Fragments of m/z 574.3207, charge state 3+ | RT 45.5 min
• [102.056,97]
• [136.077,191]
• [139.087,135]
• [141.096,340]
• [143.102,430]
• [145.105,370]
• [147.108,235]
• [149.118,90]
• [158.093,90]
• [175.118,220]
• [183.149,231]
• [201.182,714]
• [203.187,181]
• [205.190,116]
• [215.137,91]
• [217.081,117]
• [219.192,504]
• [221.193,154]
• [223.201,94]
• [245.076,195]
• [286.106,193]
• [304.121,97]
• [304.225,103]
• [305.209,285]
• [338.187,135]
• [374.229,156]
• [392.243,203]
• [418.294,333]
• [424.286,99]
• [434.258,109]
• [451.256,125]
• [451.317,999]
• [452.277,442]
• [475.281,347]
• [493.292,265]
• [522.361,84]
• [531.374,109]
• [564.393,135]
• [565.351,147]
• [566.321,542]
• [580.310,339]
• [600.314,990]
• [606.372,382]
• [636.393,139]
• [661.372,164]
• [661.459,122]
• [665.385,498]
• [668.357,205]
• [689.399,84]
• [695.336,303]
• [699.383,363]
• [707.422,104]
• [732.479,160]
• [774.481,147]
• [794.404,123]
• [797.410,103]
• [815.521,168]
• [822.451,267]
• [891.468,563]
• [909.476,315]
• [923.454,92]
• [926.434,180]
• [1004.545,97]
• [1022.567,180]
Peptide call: (+304.21)-STLTDSLVC(+45.99)K(+304.21)
Estimated confidence: 0.99
Mods: an iTRAQ 8-plex tag on the N-terminus, methylthio (MMTS) blocking on C9 and an iTRAQ 8-plex tag on K10 | Elemental formula: C59[13C]14H129N17[15N]2O23S2 | Precursor mass error: +2.4 ppm | Matched intensity: 33% | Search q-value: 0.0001 | From protein: Elongation factor 2 (EEF2, P13639) | Species: Homo sapiens | Residues whose order the peaks leave open: none
Fragment annotation: 392.24: b1, 451.32: y1, 475.28: b2-H2O, 493.29: b2, 600.31: y2, 606.37: b3, 699.38: y3, 707.42: b4, 822.45: b5, 891.47: b6-H2O, 909.48: b6, 1004.55: b7-H2O, 1022.57: b7

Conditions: Sample species: Homo sapiens. Sample details: strain: Calu-3; material: cells. Protease: trypsin. Source instrument: TripleTOF 5600.